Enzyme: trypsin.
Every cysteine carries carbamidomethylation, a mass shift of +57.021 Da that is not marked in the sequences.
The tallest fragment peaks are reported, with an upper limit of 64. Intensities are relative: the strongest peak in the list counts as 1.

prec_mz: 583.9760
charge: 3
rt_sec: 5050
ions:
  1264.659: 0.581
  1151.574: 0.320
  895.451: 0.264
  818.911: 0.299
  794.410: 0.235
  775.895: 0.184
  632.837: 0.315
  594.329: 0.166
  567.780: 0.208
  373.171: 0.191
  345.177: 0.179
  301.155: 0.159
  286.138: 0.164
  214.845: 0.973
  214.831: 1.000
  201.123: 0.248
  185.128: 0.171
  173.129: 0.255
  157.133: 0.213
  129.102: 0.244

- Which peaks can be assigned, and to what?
  594.329 y4 | 794.410 y6 +AE | 895.451 y7 +T | 1151.574 y9 +QQ | 1264.659 y10 +L | 632.837 y10(2+) | 818.911 y14(2+) | 201.123 b2 +IS | 373.171 b4 +DG | 129.102 y1-H2O | 567.780 y9-NH3(2+) | 173.129 a2 | 345.177 a4 | 286.138 internal DGI

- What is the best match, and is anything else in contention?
  ISDGILQQTAEQYRK
Reliability: almost certain, 99%

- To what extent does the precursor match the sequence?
  Error +0.3 ppm vs. calculated m/z 583.9758.

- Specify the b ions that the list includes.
  b2 and b4.

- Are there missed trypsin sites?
  1 (after R14).

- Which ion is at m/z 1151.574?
  m/z 1151.574 is identified as y9, representing the last 9 residues (QQTAEQYRK), charge 1+.